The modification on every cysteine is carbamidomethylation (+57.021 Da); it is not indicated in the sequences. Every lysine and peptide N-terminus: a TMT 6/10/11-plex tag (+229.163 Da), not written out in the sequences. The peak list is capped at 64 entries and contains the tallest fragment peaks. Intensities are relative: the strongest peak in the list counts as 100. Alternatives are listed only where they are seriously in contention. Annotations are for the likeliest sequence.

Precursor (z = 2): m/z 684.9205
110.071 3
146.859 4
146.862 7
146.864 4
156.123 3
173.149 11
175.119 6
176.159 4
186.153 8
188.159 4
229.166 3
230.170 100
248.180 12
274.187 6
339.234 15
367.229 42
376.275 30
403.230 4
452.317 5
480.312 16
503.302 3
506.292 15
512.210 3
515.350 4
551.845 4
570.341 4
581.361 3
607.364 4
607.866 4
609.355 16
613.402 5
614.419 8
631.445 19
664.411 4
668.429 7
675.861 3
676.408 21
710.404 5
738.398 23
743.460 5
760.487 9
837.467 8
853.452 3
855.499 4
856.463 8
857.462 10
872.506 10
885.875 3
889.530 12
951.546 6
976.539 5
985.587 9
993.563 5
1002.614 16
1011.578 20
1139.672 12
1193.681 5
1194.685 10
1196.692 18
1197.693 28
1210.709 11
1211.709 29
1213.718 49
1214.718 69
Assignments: 376.28 is y1 +K, 631.45 is y3 +VR, 760.49 is y4 +E, 889.53 is y5 +E, 1002.61 is y6 +I, 367.23 is b1 +H, 480.31 is b2 +I, 609.36 is b3 +E, 738.40 is b4 +E, 837.47 is b5 +V, 993.56 is b6 +R, 515.35 is y2-NH3, 614.42 is y3-NH3, 743.46 is y4-NH3, 872.51 is y5-NH3, 985.59 is y6-NH3, 976.54 is b6-NH3, 339.23 is a1, 452.32 is a2, 581.36 is a3, 710.40 is a4, 676.41 is precursor-NH3²⁺, 110.07 is Imm-H, 230.17 is intact tag
Proposed sequence: HIEEVRK
Certainty: firm, 99%
PTMs: only the fixed ones
Molecular formula: C55[13C]8H107N15[15N]2O16
Precursor error: -1.9 ppm
Explained intensity: 48%
Backbone bonds with an ion: 6 of 6
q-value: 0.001
Observed mass: 1367.826 Da
Order not shown by the fragments: none

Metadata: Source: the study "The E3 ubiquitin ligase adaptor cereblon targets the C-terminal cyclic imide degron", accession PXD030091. Species in the dataset: Homo sapiens and Bos taurus. Experimental condition: strain: MM.1S; material: cells. Protein cleavage by trypsin. Recorded with HCD fragmentation (instrument: Orbitrap Fusion Lumos).